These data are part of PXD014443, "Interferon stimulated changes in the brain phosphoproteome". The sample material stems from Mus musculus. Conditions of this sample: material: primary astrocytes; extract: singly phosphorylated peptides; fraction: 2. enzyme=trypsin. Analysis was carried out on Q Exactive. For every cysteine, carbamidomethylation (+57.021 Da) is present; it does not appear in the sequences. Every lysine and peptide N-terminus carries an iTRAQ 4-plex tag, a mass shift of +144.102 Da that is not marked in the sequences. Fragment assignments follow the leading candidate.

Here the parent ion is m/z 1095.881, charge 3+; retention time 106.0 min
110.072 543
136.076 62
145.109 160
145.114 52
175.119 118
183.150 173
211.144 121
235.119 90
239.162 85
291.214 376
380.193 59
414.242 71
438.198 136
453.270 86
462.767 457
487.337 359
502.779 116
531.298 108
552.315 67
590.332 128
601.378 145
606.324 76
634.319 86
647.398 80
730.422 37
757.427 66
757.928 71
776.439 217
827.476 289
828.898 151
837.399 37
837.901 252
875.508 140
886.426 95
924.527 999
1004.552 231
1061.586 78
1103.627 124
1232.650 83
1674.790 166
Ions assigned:
291.214 → y1
487.337 → y3
601.378 → y4
730.422 → y5
827.476 → y6
414.242 → y6(2+)
924.527 → y7
462.767 → y7(2+)
1061.586 → y8
531.298 → y8(2+)
757.427 → y12(2+)
647.398 → b3
776.439 → b4
875.508 → b5
1004.552 → b6
502.779 → b6(2+)
1103.627 → b7
552.315 → b7(2+)
1232.650 → b8
1674.790 → b12-98
837.901 → b12-98(2+)
886.426 → b13-98(2+)
183.150 → internal-PI-28
211.144 → internal-PI
235.119 → internal-HP
380.193 → internal-LEH
438.198 → internal-PPEN
453.270 → internal-PILE
590.332 → internal-PILEH
634.319 → internal-PPENPV
110.072 → imm(H)
145.109 → intact tag
757.928 → y12(2+) 13C
Sequence: KTEEVEVES(+79.97)EEDPILEHPPENPVK
Posterior probability: 0.99
Elemental formula: C132[13C]9H226N32[15N]3O52P
Theoretical neutral mass: 3284.6067 Da
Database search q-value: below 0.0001
Protein: Protein IMPACT (Impact, O55091)
Species: Mus musculus
Residues whose order the peaks leave open: K1-E3, S9-D12, P13-E16, P22-V23